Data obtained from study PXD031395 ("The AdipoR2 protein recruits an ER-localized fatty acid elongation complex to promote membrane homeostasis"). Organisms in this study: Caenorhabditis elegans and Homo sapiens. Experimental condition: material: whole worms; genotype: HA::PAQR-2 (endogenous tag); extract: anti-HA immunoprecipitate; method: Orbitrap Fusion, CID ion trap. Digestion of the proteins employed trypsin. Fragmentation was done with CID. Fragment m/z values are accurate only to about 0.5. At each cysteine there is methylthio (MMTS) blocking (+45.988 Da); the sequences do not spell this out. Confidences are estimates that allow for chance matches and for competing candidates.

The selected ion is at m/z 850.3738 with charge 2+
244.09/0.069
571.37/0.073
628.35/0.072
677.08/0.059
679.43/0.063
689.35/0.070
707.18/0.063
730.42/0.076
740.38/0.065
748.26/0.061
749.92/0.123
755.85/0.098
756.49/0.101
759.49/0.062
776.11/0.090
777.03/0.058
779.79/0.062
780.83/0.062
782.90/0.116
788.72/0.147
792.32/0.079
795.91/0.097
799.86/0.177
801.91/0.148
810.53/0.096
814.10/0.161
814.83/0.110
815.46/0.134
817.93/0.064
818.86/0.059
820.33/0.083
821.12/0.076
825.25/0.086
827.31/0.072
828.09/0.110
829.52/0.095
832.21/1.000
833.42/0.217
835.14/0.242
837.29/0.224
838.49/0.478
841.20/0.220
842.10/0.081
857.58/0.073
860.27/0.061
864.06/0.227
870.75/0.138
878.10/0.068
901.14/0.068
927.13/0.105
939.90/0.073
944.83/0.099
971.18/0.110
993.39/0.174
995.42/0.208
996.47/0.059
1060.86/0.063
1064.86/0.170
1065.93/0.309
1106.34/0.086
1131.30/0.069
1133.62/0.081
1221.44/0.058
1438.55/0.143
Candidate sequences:
#1 ICSEDIECSGLTIPK (confidence 0.90)
Modifications: only the fixed ones
Chemical formula: C69H118N16O25S4
Monoisotopic mass: 1698.7337 Da
Precursor mass error: -0.4 ppm
Bonds covered: 6 of 14
Order not shown by the fragments: I1-E4, E7-S9, L11-I13, P14-K15
Labelled peaks:
244.09 → y2
571.37 → y5
628.35 → y6
679.43 → a6
689.35 → b6-H2O
707.18 → b6
841.20 → precursor-H2O++
993.39 → y9
1106.34 → y10
1221.44 → y11
1438.55 → b13-H2O